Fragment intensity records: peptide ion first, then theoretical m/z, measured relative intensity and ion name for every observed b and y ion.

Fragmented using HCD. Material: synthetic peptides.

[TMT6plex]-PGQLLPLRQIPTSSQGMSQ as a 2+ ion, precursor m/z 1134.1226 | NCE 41
(147.076, 12) y1
(234.108, 22) y2
(384.244, 16) b2
(512.303, 70) b3
(616.887, 9) b9 2+
(625.387, 78) b4
(673.430, 6) b10 2+
(738.471, 100) b5
(815.996, 6) b13 2+
(835.524, 4) b6
(922.393, 11) y9
(923.541, 6) b15 2+
(948.608, 11) b7
(952.052, 9) b16 2+
(1104.709, 13) b8
(1232.768, 8) b9
(1345.852, 7) b10
(1529.774, 19) y14
(1642.858, 5) y15

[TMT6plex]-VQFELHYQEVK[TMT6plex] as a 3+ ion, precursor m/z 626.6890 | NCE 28
(329.239, 5) b1
(366.726, 2) y4 2+
(376.276, 30) y1
(448.258, 7) y5 2+
(457.297, 4) b2
(475.344, 33) y2
(492.279, 100) b6 2+
(516.787, 29) y6 2+
(573.329, 39) y7 2+
(573.811, 58) b7 2+
(604.387, 52) y3
(637.840, 38) b8 2+
(702.361, 33) b9 2+
(732.445, 62) y4
(733.408, 52) b4
(751.896, 10) b10 2+
(775.414, 3) y10 2+
(846.492, 59) b5
(895.509, 51) y5
(983.551, 12) b6
(1032.568, 3) y6
(1146.615, 2) b7

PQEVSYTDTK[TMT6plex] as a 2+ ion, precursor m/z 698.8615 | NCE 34
(226.119, 84) b2
(355.161, 100) b3
(376.276, 27) y1
(454.230, 27) b4
(477.323, 59) y2
(592.350, 28) y3
(693.398, 53) y4
(856.461, 44) y5
(943.493, 95) y6
(1042.562, 39) y7
(1171.604, 39) y8

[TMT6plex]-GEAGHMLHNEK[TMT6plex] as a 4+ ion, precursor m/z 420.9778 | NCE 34
(287.192, 9) b1
(310.184, 2) y3 2+
(341.180, 100) b5 2+
(354.850, 12) b8 3+
(376.276, 76) y1
(378.714, 32) y4 2+
(379.873, 11) y7 3+
(392.864, 14) b9 3+
(398.880, 2) y8 3+
(406.700, 54) b6 2+
(416.234, 55) b2
(422.559, 2) y9 3+
(435.256, 8) y5 2+
(435.878, 4) b10 3+
(463.242, 23) b7 2+
(487.271, 22) b3
(500.776, 14) y6 2+
(505.318, 41) y2
(531.771, 12) b8 2+
(544.293, 79) b4
(569.305, 5) y7 2+
(588.793, 3) b9 2+
(597.816, 3) y8 2+
(619.361, 37) y3
(633.335, 1) y9 2+
(681.352, 17) b5
(756.420, 5) y4
(812.392, 11) b6
(869.504, 3) y5
(925.476, 12) b7

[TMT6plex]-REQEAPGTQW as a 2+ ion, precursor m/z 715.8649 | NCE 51
(205.097, 31) y1
(333.156, 3) y2
(386.271, 44) b1
(422.230, 21) b5 2+
(470.756, 12) b6 2+
(515.314, 78) b2
(643.372, 36) b3
(772.415, 100) b4
(843.452, 18) b5
(940.505, 6) b6
(997.526, 6) b7

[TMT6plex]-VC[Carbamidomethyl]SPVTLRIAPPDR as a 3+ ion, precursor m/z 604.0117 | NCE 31
(175.119, 88) y1
(484.251, 12) y4
(571.831, 12) b8 2+
(663.892, 25) b10 2+
(668.373, 12) y6
(741.398, 12) y13 2+
(818.458, 100) b13 2+

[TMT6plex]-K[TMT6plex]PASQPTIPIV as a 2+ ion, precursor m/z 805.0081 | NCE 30
(231.170, 4) y2
(328.223, 46) y3
(441.307, 4) y4
(485.808, 20) b5 2+
(534.334, 4) b6 2+
(584.858, 92) b7 2+
(587.428, 15) b1
(639.408, 2) y6
(641.400, 100) b8 2+
(689.927, 6) b9 2+
(746.469, 9) b10 2+
(755.518, 1) b3
(842.550, 2) b4
(970.609, 11) b5
(1168.709, 8) b7
(1281.793, 27) b8

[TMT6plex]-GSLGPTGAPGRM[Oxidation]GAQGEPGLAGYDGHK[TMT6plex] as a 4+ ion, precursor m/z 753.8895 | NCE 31
(257.171, 14) y2 2+
(285.682, 18) y3 2+
(343.195, 14) y4 2+
(376.276, 23) y1
(424.727, 14) y5 2+
(453.238, 32) y6 2+
(488.756, 23) y7 2+
(513.335, 9) y2
(544.329, 5) b4
(570.356, 23) y3
(622.335, 45) y10 2+
(685.383, 32) y4
(728.382, 5) b14 2+
(792.412, 9) b15 2+
(820.922, 5) b16 2+
(848.446, 9) y5
(870.488, 14) b8
(879.761, 5) b26 3+
(885.444, 100) b17 2+
(905.468, 32) y6
(962.481, 36) b19 2+
(976.505, 23) y7
(1019.023, 18) b20 2+
(1054.541, 18) b21 2+
(1083.052, 18) b22 2+
(1164.584, 5) b23 2+
(1222.097, 9) b24 2+
(1243.663, 5) y10
(1250.608, 5) b25 2+

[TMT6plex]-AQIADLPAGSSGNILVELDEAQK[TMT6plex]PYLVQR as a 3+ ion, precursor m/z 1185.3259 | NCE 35
(175.119, 10) y1
(301.207, 13) b1
(303.178, 5) y2
(402.246, 5) y3
(429.266, 27) b2
(515.330, 4) y4
(542.350, 20) b3
(566.856, 4) y7 2+
(613.387, 14) b4
(630.885, 3) y8 2+
(666.404, 11) y9 2+
(678.393, 2) y5
(728.414, 100) b5
(730.925, 27) y10 2+
(775.446, 41) y6
(788.438, 3) y11 2+
(841.498, 79) b6
(844.980, 8) y12 2+
(909.502, 7) y13 2+
(938.551, 3) b7
(959.036, 5) y14 2+
(1009.588, 14) b8
(1015.578, 8) y15 2+
(1066.609, 8) b9
(1072.120, 2) y16 2+
(1129.141, 2) y17 2+
(1132.704, 8) y7
(1153.641, 7) b10
(1157.652, 3) y18 2+
(1201.168, 2) y19 2+
(1240.673, 3) b11
(1244.684, 2) y20 2+
(1260.763, 7) y8
(1273.195, 3) y21 2+
(1297.695, 3) b12
(1308.713, 2) y22 2+
(1331.800, 10) y9
(1357.240, 22) y23 2+
(1390.266, 4) b23 2+
(1411.738, 10) b13
(1413.782, 12) y24 2+
(1460.842, 13) y10
(1471.295, 2) y25 2+
(1506.814, 5) y26 2+
(1524.822, 4) b14
(1563.356, 1) y27 2+
(1575.869, 12) y11
(1576.866, 8) b26 2+
(1627.385, 1) y28 2+
(1637.906, 2) b15
(1688.953, 10) y12
(1690.429, 2) b28 2+
(1736.974, 2) b16
(1817.996, 14) y13
(1917.064, 9) y14